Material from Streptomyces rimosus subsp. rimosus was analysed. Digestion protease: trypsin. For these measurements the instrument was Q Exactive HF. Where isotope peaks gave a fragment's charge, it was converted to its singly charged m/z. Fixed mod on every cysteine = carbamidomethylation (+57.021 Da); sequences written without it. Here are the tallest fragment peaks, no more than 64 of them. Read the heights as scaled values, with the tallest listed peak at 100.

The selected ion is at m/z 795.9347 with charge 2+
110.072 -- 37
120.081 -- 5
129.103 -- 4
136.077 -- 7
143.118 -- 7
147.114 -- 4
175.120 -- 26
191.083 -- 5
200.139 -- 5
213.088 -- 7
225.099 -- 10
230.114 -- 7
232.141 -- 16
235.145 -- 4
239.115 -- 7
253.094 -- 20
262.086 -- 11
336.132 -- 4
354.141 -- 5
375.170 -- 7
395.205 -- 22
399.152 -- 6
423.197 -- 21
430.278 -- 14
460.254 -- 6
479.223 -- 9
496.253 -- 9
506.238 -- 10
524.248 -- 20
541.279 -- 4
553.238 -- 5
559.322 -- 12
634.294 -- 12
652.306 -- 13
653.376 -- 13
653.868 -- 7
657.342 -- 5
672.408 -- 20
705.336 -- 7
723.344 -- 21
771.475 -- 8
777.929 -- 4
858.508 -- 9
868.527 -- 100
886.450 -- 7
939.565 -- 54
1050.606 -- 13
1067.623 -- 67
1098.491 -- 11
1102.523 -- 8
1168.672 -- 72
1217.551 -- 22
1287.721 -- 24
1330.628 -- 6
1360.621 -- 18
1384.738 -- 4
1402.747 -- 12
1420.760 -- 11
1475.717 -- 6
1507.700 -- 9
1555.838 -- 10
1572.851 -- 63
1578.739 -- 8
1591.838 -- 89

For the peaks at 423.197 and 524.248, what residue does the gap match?
With a residue mass of 101.048, threonine (T) matches the gap of 101.051.

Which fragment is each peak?
110.072 is imm. H; 143.118 is a2; 175.120 is y1; 225.099 is int. DH-CO; 230.114 is int. TQ; 239.115 is int. HT; 253.094 is int. DH; 336.132 is int. DHT-H2O; 354.141 is int. DHT; 395.205 is a4; 423.197 is b4; 430.278 is y4; 496.253 is a5; 506.238 is b5-H2O; 524.248 is b5; 559.322 is y5; 634.294 is b6-H2O; 652.306 is b6; 653.376 is y12++; 672.408 is y6; 705.336 is b7-H2O; 723.344 is b7; 771.475 is y7; 868.527 is y8; 939.565 is y9; 1050.606 is y10-NH3; 1067.623 is y10; 1168.672 is y11; 1287.721 is y12-H2O; 1402.747 is y13-H2O; 1420.760 is y13

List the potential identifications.
AVDHTQAPVLEALAR
Confidence in the match: 0.99

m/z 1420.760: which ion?
That peak, m/z 1420.760, is y13: the last 13 residues (DHTQAPVLEALAR), charge 1+.

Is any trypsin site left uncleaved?
Missed sites: 0.

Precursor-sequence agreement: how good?
+1.4 ppm, based on a calculated m/z of 795.9336.

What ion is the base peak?
Identity of m/z 868.527: y8 - the last 8 residues (PVLEALAR), charge 1+.